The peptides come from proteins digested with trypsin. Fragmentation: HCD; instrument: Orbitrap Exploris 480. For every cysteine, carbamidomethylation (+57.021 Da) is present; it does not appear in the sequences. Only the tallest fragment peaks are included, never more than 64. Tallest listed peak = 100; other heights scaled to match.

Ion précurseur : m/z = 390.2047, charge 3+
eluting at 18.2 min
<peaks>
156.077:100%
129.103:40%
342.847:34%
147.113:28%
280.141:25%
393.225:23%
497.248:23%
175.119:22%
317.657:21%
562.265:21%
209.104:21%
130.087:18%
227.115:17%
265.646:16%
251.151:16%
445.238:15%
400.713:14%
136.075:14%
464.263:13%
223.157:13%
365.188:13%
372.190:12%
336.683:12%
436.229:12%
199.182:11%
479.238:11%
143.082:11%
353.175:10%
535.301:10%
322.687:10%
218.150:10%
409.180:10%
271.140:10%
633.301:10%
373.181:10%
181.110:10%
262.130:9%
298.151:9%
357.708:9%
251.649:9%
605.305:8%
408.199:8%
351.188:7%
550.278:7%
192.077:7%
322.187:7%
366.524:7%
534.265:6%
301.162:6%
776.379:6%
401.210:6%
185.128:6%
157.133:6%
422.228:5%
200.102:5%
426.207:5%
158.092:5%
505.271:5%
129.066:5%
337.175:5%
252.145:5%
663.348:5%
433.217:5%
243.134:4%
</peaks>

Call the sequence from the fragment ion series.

Precursor m/z = 390.2047, charge = 3+, neutral mass = 1167.592 Da.

y fragments, read from the C-terminus, starting with one water and one proton (19.018):
y1 156.077: +137.059 = H
y2 227.115: +71.038 = A
y3 298.151: +71.036 = A
y4 426.207: +128.056 = Q
y5 497.248: +71.041 = A
y? 776.379: +279.131 = a gap (residues unknown)
Difference between MH+ and the last y ion: 392.22 = a gap (residues unknown)

b series, N-terminal end first, starting from the mass of a proton (1.007):
b2 143.082: +142.075 = maybe A + A
b3 280.141: +137.059 = H
b4 393.225: +113.084 = L/I
b5 464.263: +71.038 = A
b6 535.301: +71.038 = A

Joining the ladders at b 535.301 and y 497.248: 137.06 = H

What the steps support is [gap 142.075]HLAAHAQAAH; they leave the rest open. Each L may be isoleucine.

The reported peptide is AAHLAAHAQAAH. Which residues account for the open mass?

Gap 142.075 -> AA (142.074)
Its calculated mass is 1167.590 Da, and the precursor gives 1167.592.

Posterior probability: 99%
Explained peaks: 143.082: b_2, 156.077: y_1, 209.104: y_2-18, 227.115: y_2, 252.145: a_3, 262.130: b_3-18, 271.140: internal-AQA, 280.141: b_3, 298.151: y_3, 317.657: y_6^2+, 322.187: internal-AHL, 336.683: b_7^2+, 342.847: y_10^3+, 353.175: y_7^2+, 366.524: y_11^3+, 393.225: b_4, 408.199: y_4-18, 409.180: y_4-17, 426.207: y_4, 436.229: b_9^2+, 445.238: y_9^2+, 464.263: b_5, 497.248: y_5, 535.301: b_6, 776.379: y_8